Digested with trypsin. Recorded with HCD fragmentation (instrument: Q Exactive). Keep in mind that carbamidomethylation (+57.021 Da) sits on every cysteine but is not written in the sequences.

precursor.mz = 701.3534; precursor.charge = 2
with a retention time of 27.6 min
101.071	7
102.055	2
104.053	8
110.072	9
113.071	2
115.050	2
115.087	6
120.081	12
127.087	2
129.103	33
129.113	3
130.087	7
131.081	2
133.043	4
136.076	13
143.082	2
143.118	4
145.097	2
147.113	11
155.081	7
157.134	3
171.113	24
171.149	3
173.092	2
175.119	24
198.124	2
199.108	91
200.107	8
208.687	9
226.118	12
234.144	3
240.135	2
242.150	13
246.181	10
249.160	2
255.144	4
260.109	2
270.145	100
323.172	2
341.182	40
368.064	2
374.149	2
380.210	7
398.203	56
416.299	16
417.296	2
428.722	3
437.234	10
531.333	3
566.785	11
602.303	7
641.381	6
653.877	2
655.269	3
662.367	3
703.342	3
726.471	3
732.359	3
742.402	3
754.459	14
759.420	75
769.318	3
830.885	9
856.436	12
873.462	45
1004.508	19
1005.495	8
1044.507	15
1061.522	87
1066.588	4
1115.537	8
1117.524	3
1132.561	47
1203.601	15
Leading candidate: (+27.99)-AVAAGMNPMDLKR (probable)
Mods: formylation on the N-terminus
Formula: C58H100N18O18S2
Calculated monoisotopic mass: 1400.6904 Da
Precursor mass error: +1.3 ppm
Matched intensity: 75%
Bond coverage: 9 of 12
Neutral mass: 1400.692 Da
Peak assignments:
M immonium: 104.053
AA-28 internal: 115.087
R immonium: 129.113
AA internal: 143.082
a2: 171.113
y1: 175.119
b2: 199.108
a3: 242.150
AGM internal: 260.109
b3: 270.145
b4-18: 323.172
b4: 341.182
AGMN internal: 374.149
y6^2: 380.210
b5: 398.203
y3: 416.299
y7-17^2: 428.722
y7^2: 437.234
y10^2: 566.785
y11^2: 602.303
y5: 662.367
y6: 759.420
y7-17: 856.436
y7: 873.462
y8: 1004.508
y9-17: 1044.507
y9: 1061.522
y10-17: 1115.537
y10: 1132.561
y11: 1203.601